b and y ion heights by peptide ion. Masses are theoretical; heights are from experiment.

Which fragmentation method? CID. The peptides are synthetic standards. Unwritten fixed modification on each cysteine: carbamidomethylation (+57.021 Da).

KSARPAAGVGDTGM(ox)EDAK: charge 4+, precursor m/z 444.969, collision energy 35
384.17 -> 100 <y7++>, 544.25 -> 63 <b17+++>, 505.77 -> 58 <b11++>, 218.15 -> 43 <y2>, 419.75 -> 41 <b9++>, 609.25 -> 36 <y5>,
462.22 -> 31 <y4>, 556.30 -> 27 <b12++>, 666.28 -> 25 <y6>, 584.81 -> 22 <b13++>, 520.58 -> 22 <b16+++>, 333.18 -> 20 <y3>,
333.64 -> 20 <y6++>, 371.20 -> 20 <b12+++>, 305.13 -> 8 <y5++>, 482.23 -> 8 <b15+++>, 550.26 -> 7 <y17+++>, 611.36 -> 6 <b6>,
341.70 -> 5 <b7++>, 147.11 -> 5 <y1>, 548.23 -> 5 <y11++>, 370.21 -> 5 <b8++>, 448.26 -> 4 <b10++>, 540.33 -> 4 <b5>,
619.27 -> 4 <y13++>, 337.52 -> 4 <b11+++>, 658.32 -> 4 <b14++>, 767.32 -> 3 <y7>, 306.18 -> 3 <b6++>, 519.72 -> 2 <y10++>,
470.19 -> 2 <y9++>, 780.36 -> 2 <b16++>, 231.61 -> 2 <y4++>, 216.13 -> 1 <b2>, 287.17 -> 1 <b3>, 180.78 -> 1 <b5+++>,
270.67 -> 1 <b5++>, 204.46 -> 1 <b6+++>, 222.14 -> 1 <b4++>, 299.18 -> 1 <b10+++>, 228.14 -> 1 <b7+++>, 280.17 -> 1 <b9+++>,
148.43 -> 1 <b4+++>, 882.35 -> 1 <y8>, 247.15 -> 1 <b8+++>, 722.85 -> 1 <b15++>, 939.37 -> 1 <y9>, 682.40 -> 1 <b7>,
167.09 -> 1 <y3++>, 781.37 -> 1 <y16++>, 739.42 -> 1 <b8>, 144.09 -> 1 <b3++>, 895.51 -> 1 <b10>, 443.27 -> 1 <b4>

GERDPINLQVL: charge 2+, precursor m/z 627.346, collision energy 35
561.80 -> 100 <b10++>, 512.26 -> 21 <b9++>, 1023.52 -> 13 <b9>, 895.46 -> 11 <b8>, 668.34 -> 10 <b6>, 782.38 -> 6 <b7>,
231.17 -> 4 <y2>, 359.23 -> 4 <y3>, 458.20 -> 3 <b4>, 586.36 -> 3 <y5>, 448.24 -> 3 <b8++>, 796.49 -> 2 <y7>,
472.31 -> 2 <y4>, 343.17 -> 2 <b3>, 911.52 -> 1 <y8>, 1122.59 -> 1 <b10>, 555.25 -> 1 <b5>, 391.69 -> 1 <b7++>,
598.84 -> 1 <y10++>, 534.31 -> 1 <y9++>, 1067.62 -> 1 <y9>, 699.44 -> 1 <y6>, 278.13 -> 1 <b5++>, 187.07 -> 1 <b2>,
334.67 -> 1 <b6++>

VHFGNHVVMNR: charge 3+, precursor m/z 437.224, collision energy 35
537.27 -> 100 <y9++>, 519.27 -> 72 <y4>, 396.20 -> 62 <b7++>, 346.67 -> 44 <b6++>, 237.13 -> 41 <b2>, 420.20 -> 21 <y3>,
692.33 -> 16 <b6>, 463.73 -> 12 <y8++>, 618.34 -> 12 <y5>, 605.80 -> 8 <y10++>, 384.20 -> 8 <b3>, 555.27 -> 5 <b5>,
445.74 -> 5 <b8++>, 378.20 -> 4 <y6++>, 309.67 -> 4 <y5++>, 175.12 -> 2 <y1>, 221.12 -> 1 <b4++>, 289.16 -> 1 <y2>,
511.26 -> 1 <b9++>, 568.28 -> 1 <b10++>, 926.46 -> 1 <y8>, 260.14 -> 1 <y4++>, 755.40 -> 1 <y6>, 791.39 -> 1 <b7>,
890.46 -> 1 <b8>, 278.14 -> 1 <b5++>, 1021.50 -> 1 <b9>

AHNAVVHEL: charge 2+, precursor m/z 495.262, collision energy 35
429.71 -> 100 <b8++>, 781.42 -> 75 <y7>, 209.10 -> 54 <b2>, 365.19 -> 40 <b7++>, 459.74 -> 32 <y8++>, 398.20 -> 27 <y3>,
592.32 -> 25 <b6>, 667.38 -> 21 <y6>, 729.38 -> 20 <b7>, 394.18 -> 17 <b4>, 596.34 -> 13 <y5>, 323.15 -> 12 <b3>,
261.14 -> 3 <y2>, 249.14 -> 2 <y4++>, 497.27 -> 1 <y4>, 858.42 -> 1 <b8>, 334.19 -> 1 <y6++>, 918.48 -> 1 <y8>,
391.21 -> 1 <y7++>, 298.67 -> 1 <y5++>, 296.66 -> 1 <b6++>, 247.13 -> 1 <b5++>

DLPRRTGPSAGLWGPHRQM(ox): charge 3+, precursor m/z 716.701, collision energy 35
684.32 -> 100 <y5>, 705.34 -> 75 <y13++>, 741.35 -> 45 <y6>, 927.43 -> 34 <y7>, 732.89 -> 31 <b14++>, 849.94 -> 27 <b16++>,
611.34 -> 22 <b12++>, 833.92 -> 17 <y15++>, 704.38 -> 15 <b13++>, 587.27 -> 15 <y4>, 554.80 -> 14 <b11++>, 628.30 -> 13 <y11++>,
464.22 -> 12 <y7++>, 638.37 -> 12 <b5>, 526.29 -> 11 <b10++>, 781.42 -> 11 <b15++>, 342.67 -> 10 <y5++>, 450.21 -> 10 <y3>,
911.97 -> 10 <y16++>, 398.72 -> 9 <b7++>, 490.77 -> 9 <b9++>, 1097.53 -> 9 <y9>, 482.27 -> 8 <b4>, 371.18 -> 8 <y6++>,
992.02 -> 7 <b18++>, 370.21 -> 7 <b6++>, 294.11 -> 6 <y2>, 294.14 -> 6 <y4++>, 319.69 -> 5 <b5++>, 755.86 -> 5 <y14++>,
1168.57 -> 5 <y10>, 796.44 -> 5 <b7>, 1040.51 -> 5 <y8>, 584.79 -> 4 <y10++>, 520.76 -> 4 <y8++>, 960.49 -> 4 <y17++>,
447.25 -> 4 <b8++>, 549.27 -> 4 <y9++>, 893.50 -> 3 <b8>, 1409.67 -> 3 <y13>, 1108.59 -> 3 <b11>, 229.12 -> 2 <b2>,
739.42 -> 2 <b6>, 1221.67 -> 2 <b12>, 326.17 -> 2 <b3>, 1352.65 -> 2 <y12>, 1051.56 -> 1 <b10>, 980.53 -> 1 <b9>,
1407.75 -> 1 <b13>, 225.61 -> 1 <y3++>, 1255.60 -> 1 <y11>, 1510.72 -> 1 <y14>, 1464.77 -> 1 <b14>, 1698.88 -> 1 <b16>

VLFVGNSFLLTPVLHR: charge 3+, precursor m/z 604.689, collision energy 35
800.45 -> 100 <y14++>, 677.39 -> 25 <y12++>, 726.92 -> 18 <y13++>, 213.13 -> 5 <y3++>, 213.16 -> 5 <b2>, 360.23 -> 3 <b3>,
857.00 -> 3 <y15++>, 459.30 -> 2 <b4>, 648.87 -> 2 <y11++>, 621.38 -> 2 <y5>, 361.72 -> 1 <y6++>, 722.43 -> 1 <y6>,
591.85 -> 1 <y10++>, 311.20 -> 1 <y5++>, 516.32 -> 1 <b5>, 548.34 -> 1 <y9++>, 835.51 -> 1 <y7>, 312.18 -> 1 <y2>,
425.26 -> 1 <y3>, 977.55 -> 1 <b9>, 948.60 -> 1 <y8>, 630.36 -> 1 <b6>, 1090.63 -> 1 <b10>, 418.26 -> 1 <y7++>,
1191.68 -> 1 <b11>, 1095.67 -> 1 <y9>, 864.46 -> 1 <b8>, 819.47 -> 1 <b15++>, 474.80 -> 1 <y8++>, 524.33 -> 1 <y4>,
175.12 -> 1 <y1>, 1288.73 -> 1 <b12>, 1182.70 -> 1 <y10>, 1353.76 -> 1 <y12>

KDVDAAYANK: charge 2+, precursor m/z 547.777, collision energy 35
966.45 -> 100 <y9>, 426.22 -> 79 <y8++>, 637.33 -> 48 <y6>, 851.43 -> 44 <y8>, 752.36 -> 36 <y7>, 458.22 -> 26 <b4>,
834.40 -> 21 <b8>, 763.36 -> 19 <b7>, 495.26 -> 19 <y4>, 566.29 -> 16 <y5>, 529.26 -> 15 <b5>, 948.44 -> 14 <b9>,
600.30 -> 14 <b6>, 244.13 -> 13 <b2>, 332.19 -> 12 <y3>, 261.16 -> 9 <y2>, 343.20 -> 7 <b3>, 417.70 -> 5 <b8++>,
483.73 -> 4 <y9++>, 474.72 -> 3 <b9++>, 382.18 -> 1 <b7++>, 265.13 -> 1 <b5++>, 283.65 -> 1 <y5++>, 319.17 -> 1 <y6++>,
300.65 -> 1 <b6++>

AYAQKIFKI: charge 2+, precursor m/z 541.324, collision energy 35
475.78 -> 100 <b8++>, 822.45 -> 64 <b7>, 424.27 -> 64 <y7++>, 847.54 -> 62 <y7>, 235.11 -> 49 <b2>, 675.38 -> 36 <b6>,
505.81 -> 33 <y8++>, 776.50 -> 27 <y6>, 648.44 -> 26 <y5>, 407.27 -> 22 <y3>, 520.35 -> 22 <y4>, 260.20 -> 22 <y2>,
950.55 -> 17 <b8>, 306.14 -> 16 <b3>, 434.20 -> 10 <b4>, 562.30 -> 10 <b5>, 1010.60 -> 1 <y8>, 338.19 -> 1 <b6++>

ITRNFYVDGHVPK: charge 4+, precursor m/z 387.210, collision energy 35
478.25 -> 100 <y12+++>, 376.21 -> 76 <y7++>, 444.57 -> 51 <y11+++>, 269.16 -> 49 <y5++>, 457.74 -> 41 <y8++>, 531.27 -> 24 <y9++>,
505.26 -> 17 <b8++>, 354.52 -> 12 <y9+++>, 326.67 -> 11 <y6++>, 652.34 -> 10 <y6>, 467.24 -> 10 <b12+++>, 244.17 -> 10 <y2>,
371.24 -> 10 <b3>, 343.23 -> 8 <y3>, 147.11 -> 7 <y1>, 243.15 -> 7 <b4++>, 305.50 -> 7 <y8+++>, 485.28 -> 6 <b4>,
215.14 -> 6 <b2>, 316.68 -> 6 <b5++>, 632.35 -> 5 <b5>, 401.87 -> 5 <b10+++>, 251.14 -> 5 <y7+++>, 398.21 -> 5 <b6++>,
537.31 -> 4 <y5>, 434.89 -> 4 <b11+++>, 602.30 -> 3 <b10++>, 751.41 -> 3 <y7>, 795.41 -> 3 <b6>, 480.29 -> 2 <y4>,
588.30 -> 2 <y10++>, 533.77 -> 1 <b9++>, 218.12 -> 1 <y6+++>, 651.83 -> 1 <b11++>, 914.47 -> 1 <y8>, 186.12 -> 1 <b3++>,
172.12 -> 1 <y3++>, 666.35 -> 1 <y11++>

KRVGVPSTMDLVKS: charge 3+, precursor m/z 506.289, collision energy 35
642.36 -> 100 <b12++>, 489.25 -> 95 <y9++>, 540.36 -> 56 <b5>, 706.41 -> 47 <b13++>, 592.83 -> 31 <b11++>, 561.32 -> 22 <y5>,
478.77 -> 20 <b9++>, 694.88 -> 19 <y13++>, 536.28 -> 19 <b10++>, 692.36 -> 19 <y6>, 446.30 -> 15 <y4>, 413.25 -> 14 <b8++>,
793.41 -> 13 <y7>, 319.21 -> 13 <b6++>, 362.73 -> 12 <b7++>, 234.14 -> 12 <y2>, 441.29 -> 10 <b4>, 880.44 -> 9 <y8>,
440.73 -> 9 <y8++>, 270.68 -> 8 <b5++>, 333.21 -> 5 <y3>, 397.21 -> 5 <y7++>, 977.50 -> 5 <y9>, 637.41 -> 4 <b6>,
724.45 -> 4 <b7>, 346.69 -> 3 <y6++>, 384.27 -> 3 <b3>, 285.20 -> 2 <b2>, 825.49 -> 2 <b8>, 616.83 -> 2 <y12++>,
167.11 -> 1 <y3++>, 221.15 -> 1 <b4++>, 1071.56 -> 1 <b10>, 956.53 -> 1 <b9>, 1184.65 -> 1 <b11>, 281.17 -> 1 <y5++>,
1283.71 -> 1 <b12>, 1076.57 -> 1 <y10>